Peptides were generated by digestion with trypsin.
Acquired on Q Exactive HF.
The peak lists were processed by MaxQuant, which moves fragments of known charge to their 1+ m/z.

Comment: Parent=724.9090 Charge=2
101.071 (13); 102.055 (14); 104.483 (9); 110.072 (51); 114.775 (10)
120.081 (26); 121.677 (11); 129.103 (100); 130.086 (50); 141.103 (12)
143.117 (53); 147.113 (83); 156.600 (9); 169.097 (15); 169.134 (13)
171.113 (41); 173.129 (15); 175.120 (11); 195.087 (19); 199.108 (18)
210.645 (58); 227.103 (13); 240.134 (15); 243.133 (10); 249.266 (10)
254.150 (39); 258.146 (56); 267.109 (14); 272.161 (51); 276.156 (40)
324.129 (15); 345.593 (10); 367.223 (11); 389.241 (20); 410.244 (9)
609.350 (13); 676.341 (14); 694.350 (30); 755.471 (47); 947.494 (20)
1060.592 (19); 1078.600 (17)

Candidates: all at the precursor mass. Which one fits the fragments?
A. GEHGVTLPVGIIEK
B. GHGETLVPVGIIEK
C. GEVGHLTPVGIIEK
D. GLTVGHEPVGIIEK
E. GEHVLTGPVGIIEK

D
Number of matched b and y ions: 8 for A, 8 for B, 7 for C, 10 for D and 8 for E.

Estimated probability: 99%
Fragment annotation:
ion	m/z
y1+ +K	147.113
y2+ +E	276.156
y3+ +I	389.241
y7+	755.471
y10+ +GHE	1078.600
b2+ +GL	171.113
b3+ +T	272.161
b7+	694.350
b10+ +PVG	947.494
b11+ +I	1060.592
y1-H2O+	129.103
y1-NH3+	130.086
y2-H2O+	258.146
b3-H2O+	254.150
b5-H2O+	410.244
b7-H2O+	676.341
a2+	143.117
int(GH)	195.087
int(EP-CO)	199.108
int(EP)	227.103
int(IE)	243.133
int(HE)	267.109
int(GHE)	324.129
imm(E)	102.055
imm(H)	110.072